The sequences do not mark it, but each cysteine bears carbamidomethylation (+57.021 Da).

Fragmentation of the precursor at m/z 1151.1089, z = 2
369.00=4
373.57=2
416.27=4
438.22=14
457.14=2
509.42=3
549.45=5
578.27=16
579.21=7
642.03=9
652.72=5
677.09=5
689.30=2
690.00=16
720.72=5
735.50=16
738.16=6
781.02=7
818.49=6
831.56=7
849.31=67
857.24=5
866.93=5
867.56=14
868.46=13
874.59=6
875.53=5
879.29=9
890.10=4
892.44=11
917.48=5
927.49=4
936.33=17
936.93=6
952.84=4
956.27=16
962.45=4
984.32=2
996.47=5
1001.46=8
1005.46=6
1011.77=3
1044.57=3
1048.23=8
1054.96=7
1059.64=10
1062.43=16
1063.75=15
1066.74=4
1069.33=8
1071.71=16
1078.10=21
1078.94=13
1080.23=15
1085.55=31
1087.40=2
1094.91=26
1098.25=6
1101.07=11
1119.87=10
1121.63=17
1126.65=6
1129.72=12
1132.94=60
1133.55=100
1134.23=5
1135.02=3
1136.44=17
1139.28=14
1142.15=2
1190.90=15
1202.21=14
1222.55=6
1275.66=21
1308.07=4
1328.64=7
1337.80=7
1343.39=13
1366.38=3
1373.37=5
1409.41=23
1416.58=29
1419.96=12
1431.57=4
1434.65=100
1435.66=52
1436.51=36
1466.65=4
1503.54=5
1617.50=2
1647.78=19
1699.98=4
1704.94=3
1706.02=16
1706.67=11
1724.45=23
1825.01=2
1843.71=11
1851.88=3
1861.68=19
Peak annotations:
  578.27 y4
  892.44 y7 +GQE
  1005.46 y8 +I
  1062.43 y9 +G
  1337.80 y11 +FK
  1434.65 y12 +P
  867.56 b8
  1466.65 b14
  689.30 y5-H2O
  1044.57 y9-H2O
  1416.58 y12-H2O
  735.50 b7-NH3
  849.31 b8-H2O
  1222.55 b11-NH3
  1706.67 b16-NH3
  1843.71 b17-NH3
  936.33 a9 or y16^2+
  1142.15 precursor-H2O^2+
  579.21 y4 iso1
  1435.66 y12 iso1
Best candidate: ETAKPKPDPFKGIGQEHFFK (99%)
Mods: none
Precursor mass error: +3.4 ppm
Matched intensity: 31%
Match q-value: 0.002
Source protein: A-kinase anchor protein 8 (AKAP8, O43823)
Residues: 455-474
Protein's organism: Homo sapiens
Precursor neutral mass: 2300.203 Da
Order not shown by the fragments: E1-D8, F10-K11, Q15-E16, H17-K20

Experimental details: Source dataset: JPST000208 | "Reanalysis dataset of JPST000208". Material from Homo sapiens was analysed. The sample: material: cultured cells; health: colorectal cancer; mixed cell lines: SW480 (non-metastatic) and SW620 (metastatic). Proteolysis: trypsin. Spectra from LTQ Orbitrap Velos. Fragment masses are of low resolution, good to about 0.5 m/z.